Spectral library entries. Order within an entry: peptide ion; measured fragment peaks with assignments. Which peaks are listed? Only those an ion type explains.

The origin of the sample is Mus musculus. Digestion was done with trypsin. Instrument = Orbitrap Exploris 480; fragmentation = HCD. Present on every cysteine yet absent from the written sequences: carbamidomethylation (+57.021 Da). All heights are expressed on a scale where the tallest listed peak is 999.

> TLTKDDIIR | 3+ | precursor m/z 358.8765
112.087 67 imm(R-NH3)
158.091 143 y1-NH3
175.119 914 y1
187.144 803 a2
215.139 106 b2
271.176 158 y2-NH3
288.203 261 y2
371.707 94 y6-NH3²⁺
380.222 178 y6²⁺
401.287 225 y3
430.745 133 y7²⁺
516.313 250 y4
631.340 999 y5
759.437 165 y6
Assignment confidence: 0.99